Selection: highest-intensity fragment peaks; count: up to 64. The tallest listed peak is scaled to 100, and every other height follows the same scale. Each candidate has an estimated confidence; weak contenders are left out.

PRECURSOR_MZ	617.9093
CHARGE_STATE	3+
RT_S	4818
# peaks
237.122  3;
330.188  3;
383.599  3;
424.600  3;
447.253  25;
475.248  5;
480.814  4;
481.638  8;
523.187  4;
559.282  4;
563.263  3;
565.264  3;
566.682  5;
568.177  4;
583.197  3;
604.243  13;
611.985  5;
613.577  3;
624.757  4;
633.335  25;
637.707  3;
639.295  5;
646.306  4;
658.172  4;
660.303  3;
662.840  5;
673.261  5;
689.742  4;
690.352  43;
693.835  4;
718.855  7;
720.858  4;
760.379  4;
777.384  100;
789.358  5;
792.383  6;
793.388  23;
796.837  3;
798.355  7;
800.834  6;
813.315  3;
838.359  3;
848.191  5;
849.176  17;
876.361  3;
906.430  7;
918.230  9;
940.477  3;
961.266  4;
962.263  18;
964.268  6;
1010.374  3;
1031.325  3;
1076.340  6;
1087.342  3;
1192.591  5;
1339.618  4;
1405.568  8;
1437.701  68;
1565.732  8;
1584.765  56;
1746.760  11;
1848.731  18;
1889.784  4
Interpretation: EEEEEEEEEEEREK
Estimated confidence: 0.60
Competing matches: another sequence or form 0.40
What each peak is:
- 690.352: y5

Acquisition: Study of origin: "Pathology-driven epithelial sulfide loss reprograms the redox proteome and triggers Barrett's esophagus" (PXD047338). Species sampled: Homo sapiens. Experimental condition: material: esophageal biopsy. Protein cleavage by trypsin. The instrument was timsTOF Pro 2.